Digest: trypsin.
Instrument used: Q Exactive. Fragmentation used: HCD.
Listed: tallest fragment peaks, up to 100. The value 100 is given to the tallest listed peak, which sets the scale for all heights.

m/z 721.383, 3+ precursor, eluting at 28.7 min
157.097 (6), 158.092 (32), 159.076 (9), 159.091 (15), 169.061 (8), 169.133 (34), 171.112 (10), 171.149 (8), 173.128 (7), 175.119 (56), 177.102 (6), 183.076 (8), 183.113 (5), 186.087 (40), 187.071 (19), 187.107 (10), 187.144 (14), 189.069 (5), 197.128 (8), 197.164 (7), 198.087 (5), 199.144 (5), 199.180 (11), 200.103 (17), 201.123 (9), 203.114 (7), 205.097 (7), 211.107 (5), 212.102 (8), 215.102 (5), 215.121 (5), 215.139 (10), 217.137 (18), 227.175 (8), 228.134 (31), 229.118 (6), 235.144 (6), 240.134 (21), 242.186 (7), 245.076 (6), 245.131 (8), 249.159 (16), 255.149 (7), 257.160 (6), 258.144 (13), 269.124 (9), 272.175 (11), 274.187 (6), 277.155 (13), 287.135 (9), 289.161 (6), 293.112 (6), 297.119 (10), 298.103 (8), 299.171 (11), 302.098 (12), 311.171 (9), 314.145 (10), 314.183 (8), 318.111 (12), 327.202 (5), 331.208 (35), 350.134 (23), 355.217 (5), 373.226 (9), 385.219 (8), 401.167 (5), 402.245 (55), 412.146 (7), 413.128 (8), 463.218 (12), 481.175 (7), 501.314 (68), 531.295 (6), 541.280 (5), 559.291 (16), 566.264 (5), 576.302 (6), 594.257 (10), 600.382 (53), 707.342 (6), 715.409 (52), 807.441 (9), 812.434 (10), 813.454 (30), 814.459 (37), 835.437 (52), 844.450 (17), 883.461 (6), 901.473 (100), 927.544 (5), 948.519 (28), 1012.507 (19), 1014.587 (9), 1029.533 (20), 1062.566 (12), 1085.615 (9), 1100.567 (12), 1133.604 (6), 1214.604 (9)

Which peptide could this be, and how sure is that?
KLMGEYLINAQGEDVVAGVR 90%

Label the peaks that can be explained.
157.097 int. GV | 158.092 y1-17 | 159.076 int. GE-28 | 169.061 int. GE-18 | 171.112 int. VA | 171.149 int. VV-28 | 175.119 y1 | 186.087 int. NA | 187.071 int. GE | 187.107 int. DV-28 | 189.069 int. MG | 199.144 int. VV | 199.180 int. LI-28 | 200.103 int. AQ | 215.102 int. DV | 217.137 int. LM-28 | 227.175 int. LI | 228.134 int. IN | 242.186 b2 | 245.076 int. ED | 245.131 int. LM | 249.159 int. YL-28 | 257.160 y2-17 | 274.187 y2 | 277.155 int. YL | 293.112 int. EY | 299.171 int. INA | 302.098 int. GED | 314.145 int. NAQ | 314.183 y3-17 | 318.111 int. MGE | 327.202 int. VVAG | 331.208 y3 | 350.134 int. GEY | 355.217 b3-18 | 373.226 b3 | 385.219 y4-17 | 401.167 int. GEDV | 402.245 y4 | 463.218 int. GEYL | 481.175 int. MGEY | 501.314 y5 | 531.295 a5 | 541.280 b5-18 | 559.291 b5 | 600.382 y6 | 715.409 y7 | 807.441 a7 | 835.437 b7 | 844.450 y8 | 883.461 y9-18 | 901.473 y9 | 948.519 b8 | 1012.507 y10-17 | 1029.533 y10 | 1062.566 b9 | 1100.567 y11 | 1133.604 b10 | 1214.604 y12

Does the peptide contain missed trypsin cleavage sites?
1, C-terminal to K1.

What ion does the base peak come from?
Peak at m/z 901.473, assigned y9: the last 9 residues (GEDVVAGVR), charge 1+.